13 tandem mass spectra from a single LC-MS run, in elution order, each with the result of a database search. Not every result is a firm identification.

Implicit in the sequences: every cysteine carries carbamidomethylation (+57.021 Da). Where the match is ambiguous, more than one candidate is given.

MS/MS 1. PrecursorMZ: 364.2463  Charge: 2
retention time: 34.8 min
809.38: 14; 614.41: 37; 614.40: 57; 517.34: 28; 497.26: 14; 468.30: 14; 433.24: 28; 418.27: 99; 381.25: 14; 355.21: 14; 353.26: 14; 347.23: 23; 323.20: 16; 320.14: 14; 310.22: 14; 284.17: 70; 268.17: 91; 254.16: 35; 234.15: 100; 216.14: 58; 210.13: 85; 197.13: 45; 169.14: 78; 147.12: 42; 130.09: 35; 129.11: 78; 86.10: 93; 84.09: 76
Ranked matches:
- IPVALSK, probability 99%
Calculated mass: 726.4640 Da | Precursor mass error: +19.3 ppm | Matched intensity: 31% | Bond coverage: 5 of 6 | Observed mass: 726.478 Da | Order not fixed by the main ion series: S6-K7
Annotated peaks:
- y2-H2O, 216.14
- y2, 234.15
- b3, 310.22
- y3, 347.23
- b4, 381.25
- y4, 418.27
- y5, 517.34
- y6, 614.40

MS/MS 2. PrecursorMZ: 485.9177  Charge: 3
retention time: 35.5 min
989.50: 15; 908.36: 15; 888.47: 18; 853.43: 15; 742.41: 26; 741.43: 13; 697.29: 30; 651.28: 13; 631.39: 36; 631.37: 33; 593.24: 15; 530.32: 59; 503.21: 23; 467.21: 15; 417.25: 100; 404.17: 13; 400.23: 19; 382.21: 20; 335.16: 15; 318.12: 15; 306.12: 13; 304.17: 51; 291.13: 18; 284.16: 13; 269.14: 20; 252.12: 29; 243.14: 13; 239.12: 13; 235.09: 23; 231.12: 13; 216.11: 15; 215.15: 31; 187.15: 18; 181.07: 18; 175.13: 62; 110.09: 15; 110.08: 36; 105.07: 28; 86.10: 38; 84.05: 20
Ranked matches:
- SQNHTEQTLLER, probability 99%
Calculated mass: 1454.7114 Da | Precursor mass error: +13.7 ppm | Matched intensity: 29% | Bond coverage: 5 of 11 | Observed mass: 1454.731 Da | Order not fixed by the main ion series: S1-T5, L10-R12
Annotated peaks:
- b7-H2O^2+, 404.17
- y3, 417.25
- y4, 530.32
- y5, 631.37
- b6, 697.29
- y6-H2O, 741.43
- y6-NH3, 742.41
- y7, 888.47

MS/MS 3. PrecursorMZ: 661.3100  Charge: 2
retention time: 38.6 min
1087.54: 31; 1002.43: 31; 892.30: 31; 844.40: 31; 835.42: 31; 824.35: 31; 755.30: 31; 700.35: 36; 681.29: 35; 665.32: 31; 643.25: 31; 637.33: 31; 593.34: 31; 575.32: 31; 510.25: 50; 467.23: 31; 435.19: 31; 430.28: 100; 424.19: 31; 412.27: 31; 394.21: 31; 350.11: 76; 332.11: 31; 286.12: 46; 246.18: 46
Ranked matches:
- SM[+15.9949]DIEHYPSVK, probability 90%
Calculated mass: 1320.6020 Da | Precursor mass error: +2.6 ppm | Matched intensity: 15% | Bond coverage: 3 of 10 | Observed mass: 1320.605 Da | Order not fixed by the main ion series: S1-M2, D3-H6, Y7-S9, V10-K11
Annotated peaks:
- y2, 246.18
- y5-H2O, 575.32
- y5, 593.34
- y9, 1087.54

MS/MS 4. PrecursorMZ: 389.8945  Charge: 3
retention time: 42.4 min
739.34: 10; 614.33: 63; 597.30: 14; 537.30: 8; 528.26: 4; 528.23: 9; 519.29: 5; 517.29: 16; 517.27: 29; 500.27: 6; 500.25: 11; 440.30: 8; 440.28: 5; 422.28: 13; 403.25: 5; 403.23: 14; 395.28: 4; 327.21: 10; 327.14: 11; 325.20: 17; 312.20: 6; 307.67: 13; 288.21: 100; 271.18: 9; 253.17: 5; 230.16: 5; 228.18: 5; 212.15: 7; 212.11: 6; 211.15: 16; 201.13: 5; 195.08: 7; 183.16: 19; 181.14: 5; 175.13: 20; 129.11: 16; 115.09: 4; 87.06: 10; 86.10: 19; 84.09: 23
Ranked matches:
- KTPLNPNDLR, probability 50%
- KTPINPNDLR, probability 40%
Observed mass: 1166.662 Da
Annotated peaks for the leading candidate:
- y3, 403.23
- b4-H2O, 422.28
- y4-NH3, 500.25
- y4, 517.27
- b5-NH3, 537.30
- y5-NH3, 597.30
- y5, 614.33

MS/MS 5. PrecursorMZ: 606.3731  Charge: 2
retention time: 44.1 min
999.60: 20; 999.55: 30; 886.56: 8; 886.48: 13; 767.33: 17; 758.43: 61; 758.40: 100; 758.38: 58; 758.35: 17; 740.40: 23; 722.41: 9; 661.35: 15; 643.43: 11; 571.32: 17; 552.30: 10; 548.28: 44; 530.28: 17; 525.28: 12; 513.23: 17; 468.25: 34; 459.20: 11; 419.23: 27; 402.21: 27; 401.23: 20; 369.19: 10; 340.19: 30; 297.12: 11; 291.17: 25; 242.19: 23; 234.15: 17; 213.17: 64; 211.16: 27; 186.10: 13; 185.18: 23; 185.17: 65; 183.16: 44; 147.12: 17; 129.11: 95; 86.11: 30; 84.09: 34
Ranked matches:
- VLLKPIEQGSK, probability 99%
Calculated mass: 1210.7285 Da | Precursor mass error: +2.6 ppm | Matched intensity: 18% | Bond coverage: 5 of 10 | Observed mass: 1210.732 Da | Order not fixed by the main ion series: V1-K4, I6-E7, S10-K11
Annotated peaks:
- y2, 234.15
- y3, 291.17
- y4, 419.23
- y6, 661.35
- y7-H2O, 740.40
- y7, 758.40

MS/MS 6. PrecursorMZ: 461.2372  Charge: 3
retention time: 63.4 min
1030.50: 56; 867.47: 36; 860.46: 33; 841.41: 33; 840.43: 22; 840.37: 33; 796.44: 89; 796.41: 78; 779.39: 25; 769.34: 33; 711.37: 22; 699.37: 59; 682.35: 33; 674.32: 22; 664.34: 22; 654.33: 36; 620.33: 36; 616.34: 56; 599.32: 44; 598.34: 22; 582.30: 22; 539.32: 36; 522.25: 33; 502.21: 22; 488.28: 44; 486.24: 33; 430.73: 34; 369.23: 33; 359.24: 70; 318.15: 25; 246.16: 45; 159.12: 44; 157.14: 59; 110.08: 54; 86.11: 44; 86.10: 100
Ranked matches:
- TSVYAPM[+15.9949]QEIAR, probability 90%
Calculated mass: 1380.6708 Da | Precursor mass error: +13.7 ppm | Matched intensity: 24% | Bond coverage: 4 of 11 | Taxon: Helicobacter pylori | Observed mass: 1380.690 Da | Order not fixed by the main ion series: T1-A5, P6-M7, I10-R12
Annotated peaks:
- y3, 359.24
- y4, 488.28
- b5, 522.25
- y5-H2O, 598.34
- y5-NH3, 599.32
- y5, 616.34
- y6-CH4SO, 699.37
- y8-CH4SO, 867.47

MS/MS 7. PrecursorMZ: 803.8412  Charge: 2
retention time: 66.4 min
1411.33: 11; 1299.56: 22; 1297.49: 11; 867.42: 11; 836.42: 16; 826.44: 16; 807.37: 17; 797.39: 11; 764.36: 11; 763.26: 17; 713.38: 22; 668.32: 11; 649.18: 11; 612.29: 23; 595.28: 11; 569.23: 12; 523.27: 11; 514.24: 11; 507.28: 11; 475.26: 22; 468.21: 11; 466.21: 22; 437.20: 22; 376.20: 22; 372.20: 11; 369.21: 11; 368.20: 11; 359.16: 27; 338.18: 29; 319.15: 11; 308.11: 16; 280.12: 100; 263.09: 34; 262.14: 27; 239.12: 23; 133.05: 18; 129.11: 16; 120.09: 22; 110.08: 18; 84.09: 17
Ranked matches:
- CFEDDNITHVNDK, probability 90%
Calculated mass: 1605.6729 Da | Precursor mass error: -3.2 ppm | Matched intensity: 36% | Bond coverage: 4 of 12 | Observed mass: 1605.668 Da | Order not fixed by the main ion series: C1-F2, E3-N6, I7-H9, V10-N11, D12-K13
Annotated peaks:
- y2, 262.14
- a2, 280.12
- b2, 308.11
- y3-NH3, 359.16
- internal-HVND, 466.21
- y4, 475.26
- y5-NH3, 595.28
- b5-H2O, 649.18
- y7, 826.44
- y11, 1299.56

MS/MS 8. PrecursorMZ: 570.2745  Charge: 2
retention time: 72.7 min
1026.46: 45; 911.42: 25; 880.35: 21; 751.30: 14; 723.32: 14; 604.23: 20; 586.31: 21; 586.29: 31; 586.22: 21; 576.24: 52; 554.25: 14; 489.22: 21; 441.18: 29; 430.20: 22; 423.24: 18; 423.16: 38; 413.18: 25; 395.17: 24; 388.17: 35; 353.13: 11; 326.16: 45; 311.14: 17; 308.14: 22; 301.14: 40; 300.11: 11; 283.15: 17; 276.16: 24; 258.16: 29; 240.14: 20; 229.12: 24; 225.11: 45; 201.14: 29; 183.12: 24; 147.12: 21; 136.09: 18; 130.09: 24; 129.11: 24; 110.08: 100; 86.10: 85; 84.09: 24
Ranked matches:
- IDTSHYFEK, probability 90%
Calculated mass: 1138.5295 Da | Precursor mass error: +4.3 ppm | Matched intensity: 12% | Bond coverage: 4 of 8 | Observed mass: 1138.534 Da | Order not fixed by the main ion series: T3-H5, Y6-F7, E8-K9
Annotated peaks:
- y2, 276.16
- b5, 554.25
- y4, 586.29
- y7, 911.42
- y8, 1026.46

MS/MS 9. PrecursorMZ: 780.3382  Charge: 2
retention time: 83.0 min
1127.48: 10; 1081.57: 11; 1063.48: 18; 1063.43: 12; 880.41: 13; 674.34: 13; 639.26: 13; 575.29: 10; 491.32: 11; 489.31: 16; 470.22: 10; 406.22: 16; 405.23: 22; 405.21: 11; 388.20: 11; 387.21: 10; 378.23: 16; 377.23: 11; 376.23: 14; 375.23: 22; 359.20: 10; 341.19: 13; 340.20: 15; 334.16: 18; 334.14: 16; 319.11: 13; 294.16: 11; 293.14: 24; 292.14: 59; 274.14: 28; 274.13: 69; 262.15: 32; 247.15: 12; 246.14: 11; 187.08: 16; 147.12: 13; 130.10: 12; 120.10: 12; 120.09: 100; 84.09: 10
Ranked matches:
- GEFVSCAAVSEEM[+15.9949]K, probability 90%
Calculated mass: 1558.6643 Da | Precursor mass error: -1.6 ppm | Matched intensity: 11% | Bond coverage: 4 of 13 | Observed mass: 1558.662 Da | Order not fixed by the main ion series: G1-F3, S5-C6, A7-V9, S10-K14
Annotated peaks:
- b3, 334.14
- y5, 639.26
- y6-CH4SO, 674.34
- y8, 880.41
- y10-CH4SO, 1063.48
- y10, 1127.48

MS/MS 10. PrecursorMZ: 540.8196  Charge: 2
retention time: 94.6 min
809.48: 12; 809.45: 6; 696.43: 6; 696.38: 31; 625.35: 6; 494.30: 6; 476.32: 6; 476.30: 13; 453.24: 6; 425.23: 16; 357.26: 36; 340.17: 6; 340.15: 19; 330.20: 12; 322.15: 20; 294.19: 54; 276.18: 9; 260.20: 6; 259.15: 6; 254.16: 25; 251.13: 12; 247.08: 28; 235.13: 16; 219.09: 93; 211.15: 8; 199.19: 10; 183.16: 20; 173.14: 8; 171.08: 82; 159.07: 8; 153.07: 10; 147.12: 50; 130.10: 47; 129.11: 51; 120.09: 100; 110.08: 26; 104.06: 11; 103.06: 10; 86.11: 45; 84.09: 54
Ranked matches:
- ASLIAMHPIK, probability 90%
Calculated mass: 1079.6161 Da | Precursor mass error: +7.9 ppm | Matched intensity: 11% | Bond coverage: 5 of 9 | Observed mass: 1079.625 Da | Order not fixed by the main ion series: A1-L3, P8-K10
Annotated peaks:
- y3, 357.26
- y4-H2O, 476.30
- y4, 494.30
- y5, 625.35
- y6, 696.38
- y7, 809.48

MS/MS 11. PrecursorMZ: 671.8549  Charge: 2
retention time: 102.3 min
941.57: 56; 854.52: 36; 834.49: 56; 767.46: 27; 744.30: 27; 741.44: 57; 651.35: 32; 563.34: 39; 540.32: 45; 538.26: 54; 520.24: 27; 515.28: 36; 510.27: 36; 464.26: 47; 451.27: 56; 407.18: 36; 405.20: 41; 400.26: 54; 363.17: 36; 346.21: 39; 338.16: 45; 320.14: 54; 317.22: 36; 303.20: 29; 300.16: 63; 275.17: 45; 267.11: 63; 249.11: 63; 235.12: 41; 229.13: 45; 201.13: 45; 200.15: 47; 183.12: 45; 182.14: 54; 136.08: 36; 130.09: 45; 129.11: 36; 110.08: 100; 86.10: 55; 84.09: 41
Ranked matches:
- AEHSILLDM[+15.9949]GIK, probability 90%
Calculated mass: 1341.6962 Da | Precursor mass error: -0.7 ppm | Matched intensity: 21% | Bond coverage: 4 of 11 | Taxon: Helicobacter pylori | Observed mass: 1341.695 Da | Order not fixed by the main ion series: A1-I5, L7-D8, G10-K12
Annotated peaks:
- y3, 317.22
- b3-H2O, 320.14
- y4, 464.26
- a5, 510.27
- y5-CH4SO, 515.28
- b5-H2O, 520.24
- b5, 538.26
- b6, 651.35
- y9-CH4SO, 941.57

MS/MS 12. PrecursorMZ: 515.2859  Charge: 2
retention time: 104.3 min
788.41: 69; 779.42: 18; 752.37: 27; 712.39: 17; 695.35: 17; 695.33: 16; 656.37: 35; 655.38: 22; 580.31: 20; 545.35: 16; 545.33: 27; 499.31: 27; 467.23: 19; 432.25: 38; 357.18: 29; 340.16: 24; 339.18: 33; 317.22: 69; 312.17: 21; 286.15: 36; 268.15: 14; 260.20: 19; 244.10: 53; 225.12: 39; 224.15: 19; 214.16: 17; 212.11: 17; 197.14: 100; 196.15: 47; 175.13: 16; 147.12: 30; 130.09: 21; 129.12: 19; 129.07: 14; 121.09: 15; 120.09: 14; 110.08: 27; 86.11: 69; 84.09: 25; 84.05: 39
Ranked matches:
- QLDQLDGLK, probability 50%
- QLDQLDGIK, probability 50%
Observed mass: 1028.557 Da
Annotated peaks for the leading candidate:
- a2, 214.16
- b2-NH3, 225.12
- y3, 317.22
- b3, 357.18
- y4, 432.25
- b4-H2O, 467.23
- y5, 545.33
- b5-H2O, 580.31
- y6-H2O, 655.38
- y6-NH3, 656.37
- b6-H2O, 695.33
- y7, 788.41

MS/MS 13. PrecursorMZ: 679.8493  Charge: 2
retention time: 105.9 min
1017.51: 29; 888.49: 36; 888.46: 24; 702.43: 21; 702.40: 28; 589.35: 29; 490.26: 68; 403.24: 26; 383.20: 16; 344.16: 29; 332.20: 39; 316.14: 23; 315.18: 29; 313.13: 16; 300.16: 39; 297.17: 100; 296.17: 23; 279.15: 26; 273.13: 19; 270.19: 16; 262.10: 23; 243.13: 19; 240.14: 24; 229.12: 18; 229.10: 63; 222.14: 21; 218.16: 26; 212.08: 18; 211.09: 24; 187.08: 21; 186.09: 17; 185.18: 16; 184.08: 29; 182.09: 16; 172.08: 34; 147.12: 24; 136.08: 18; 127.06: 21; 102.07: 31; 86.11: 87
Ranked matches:
- GNGLEGELVSANAK, probability 90%
Calculated mass: 1357.6838 Da | Precursor mass error: +0.2 ppm | Matched intensity: 17% | Bond coverage: 4 of 13 | Taxon: Helicobacter pylori | Observed mass: 1357.684 Da | Order not fixed by the main ion series: G1-G3, G6-V9, S10-K14
Annotated peaks:
- b3, 229.10
- y5, 490.26
- y9, 888.49
- y10, 1017.51

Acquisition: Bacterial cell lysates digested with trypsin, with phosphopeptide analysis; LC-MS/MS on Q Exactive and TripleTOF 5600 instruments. The sample: organism: Helicobacter pylori. The sample was digested using trypsin.